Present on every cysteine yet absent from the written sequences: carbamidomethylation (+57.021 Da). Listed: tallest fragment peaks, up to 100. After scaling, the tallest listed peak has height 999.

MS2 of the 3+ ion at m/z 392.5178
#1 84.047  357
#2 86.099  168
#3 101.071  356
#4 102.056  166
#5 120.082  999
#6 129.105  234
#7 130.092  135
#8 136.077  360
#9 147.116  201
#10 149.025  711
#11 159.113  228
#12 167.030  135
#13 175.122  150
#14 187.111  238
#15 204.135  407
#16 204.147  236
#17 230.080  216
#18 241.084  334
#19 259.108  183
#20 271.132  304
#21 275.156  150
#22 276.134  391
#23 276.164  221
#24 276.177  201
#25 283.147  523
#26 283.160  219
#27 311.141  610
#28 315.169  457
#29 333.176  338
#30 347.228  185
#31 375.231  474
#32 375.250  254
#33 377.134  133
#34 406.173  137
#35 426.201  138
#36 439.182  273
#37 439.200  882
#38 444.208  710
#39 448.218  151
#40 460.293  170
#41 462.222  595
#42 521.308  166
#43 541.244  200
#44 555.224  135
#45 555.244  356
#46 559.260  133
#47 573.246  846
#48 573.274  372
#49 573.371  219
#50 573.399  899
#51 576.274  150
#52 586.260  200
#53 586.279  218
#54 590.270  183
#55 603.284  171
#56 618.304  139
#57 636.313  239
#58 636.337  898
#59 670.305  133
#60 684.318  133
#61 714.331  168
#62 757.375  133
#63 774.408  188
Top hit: YFQFQEEGK [very strong]
PTMs: none
Formula: C55H74N12O17
Cleavages seen: 7 of 8
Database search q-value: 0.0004
Source protein: Actin-related protein 2/3 complex subunit 2 (ARPC2, O15144)
Residues the ladder does not order: Y1-F2
Assignments:
- Imm-Q, 101.071
- Imm-E, 102.056
- Imm-F, 120.082
- Imm-Y, 136.077
- y1, 147.116
- y2-NH3, 187.111
- y2, 204.135
- a2, 283.147
- b2, 311.141
- y3-H2O, 315.169
- y3, 333.176
- b3, 439.200
- y4-H2O, 444.208
- y4, 462.222
- y5-NH3, 573.246
- b4, 586.260
- y5, 590.270
- b5, 714.331

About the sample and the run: Taxonomy: Homo sapiens. Raw data were re-searched with three search engines and a combined score under target-decoy FDR control. Runs are repeated analyses of the same fibroblast line, with no experimental groups. Proteins were proteolysed with trypsin. The spectra were recorded on TripleTOF 5600.